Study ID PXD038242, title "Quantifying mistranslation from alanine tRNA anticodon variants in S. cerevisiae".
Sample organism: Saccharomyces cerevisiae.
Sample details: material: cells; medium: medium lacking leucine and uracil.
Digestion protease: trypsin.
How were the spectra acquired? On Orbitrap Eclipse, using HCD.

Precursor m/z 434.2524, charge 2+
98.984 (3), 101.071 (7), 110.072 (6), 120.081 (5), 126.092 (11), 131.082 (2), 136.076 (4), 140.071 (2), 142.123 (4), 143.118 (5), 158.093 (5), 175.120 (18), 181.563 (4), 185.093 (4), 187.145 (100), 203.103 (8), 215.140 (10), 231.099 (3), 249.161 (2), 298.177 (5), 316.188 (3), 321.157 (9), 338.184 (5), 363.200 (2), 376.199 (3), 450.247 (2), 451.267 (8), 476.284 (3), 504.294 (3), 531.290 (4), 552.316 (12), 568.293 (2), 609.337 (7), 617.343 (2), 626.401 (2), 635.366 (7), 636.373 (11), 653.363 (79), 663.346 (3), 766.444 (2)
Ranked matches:
* TITTLYR (confidence 85%)
* TLTTLYR (confidence 10%)
Elemental formula: C39H66N10O12 | Error: +4.7 ppm | Cleavages seen: 6 of 6 | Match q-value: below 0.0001 | Observed mass: 866.490 Da
Peak annotations, taking the likeliest candidate:
98.984 3 ?
101.071 7 ?
110.072 6 ?
120.081 5 ?
126.092 11 ?
131.082 2 ?
136.076 4 immonium Y
140.071 2 ?
142.123 4 ?
143.118 5 ?
158.093 5 y1-NH3
175.120 18 y1
181.563 4 ?
185.093 4 int. TT-H2O
187.145 100 a2
203.103 8 int. TT
215.140 10 b2
231.099 3 ?
249.161 2 ?
298.177 5 b3-H2O
316.188 3 b3
321.157 9 y2-NH3
338.184 5 y2
363.200 2 ?
376.199 3 ?
450.247 2 ?
451.267 8 y3
476.284 3 ?
504.294 3 ?
531.290 4 ?
552.316 12 y4
568.293 2 ?
609.337 7 ?
617.343 2 ?
626.401 2 ?
635.366 7 ?
636.373 11 ?
653.363 79 y5
663.346 3 ?
766.444 2 y6